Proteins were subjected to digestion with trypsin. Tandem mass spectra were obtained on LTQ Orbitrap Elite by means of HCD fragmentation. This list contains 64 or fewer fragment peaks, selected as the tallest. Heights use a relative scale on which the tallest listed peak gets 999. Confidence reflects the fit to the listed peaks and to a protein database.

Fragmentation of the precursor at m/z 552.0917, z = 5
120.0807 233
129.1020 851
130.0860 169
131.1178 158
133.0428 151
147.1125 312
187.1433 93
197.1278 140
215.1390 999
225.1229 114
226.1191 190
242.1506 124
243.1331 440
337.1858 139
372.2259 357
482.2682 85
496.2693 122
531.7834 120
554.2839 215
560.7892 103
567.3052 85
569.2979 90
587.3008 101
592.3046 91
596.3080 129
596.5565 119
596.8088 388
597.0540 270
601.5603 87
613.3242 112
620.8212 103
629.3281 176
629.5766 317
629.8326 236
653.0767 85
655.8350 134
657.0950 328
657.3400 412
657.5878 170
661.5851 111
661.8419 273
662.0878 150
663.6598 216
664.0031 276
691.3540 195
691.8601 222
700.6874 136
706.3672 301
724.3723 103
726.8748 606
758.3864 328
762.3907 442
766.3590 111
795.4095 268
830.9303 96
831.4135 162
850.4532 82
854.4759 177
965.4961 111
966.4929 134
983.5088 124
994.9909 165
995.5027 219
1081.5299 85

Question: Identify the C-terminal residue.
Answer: The residue is lysine (K).

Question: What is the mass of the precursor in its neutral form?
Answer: Subtract 1.00728 from the m/z and multiply the result by 5: 2755.422 Da.

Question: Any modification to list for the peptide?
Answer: Yes. On the peptide: carbamidomethylation on C23.

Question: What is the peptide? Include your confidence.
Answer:
1. LELQGVKGGVDHAAAFGRIAFSC[+57.0215]PQK, probability 99%

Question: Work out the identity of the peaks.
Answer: 147.1125 y1, 372.2259 y3, 766.3590 y6, 655.8350 y11(2+), 691.3540 y12(2+), 726.8748 y13(2+), 762.3907 y14(2+), 830.9303 y15(2+), 554.2839 y15(3+), 966.4929 y18(2+), 994.9909 y19(2+), 663.6598 y19(3+), 706.3672 y20(3+), 758.3864 y22(3+), 243.1331 b2, 129.1020 y1-18, 130.0860 y1-17, 225.1229 b2-18, 215.1390 a2, 226.1191 PQ internal, 242.1506 LQ internal, 120.0807 Imm-F, 133.0428 Imm-C(cam), 691.8601 y12(2+)+i

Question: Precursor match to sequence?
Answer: Theoretical m/z = 552.0918, thus error = -0.2 ppm.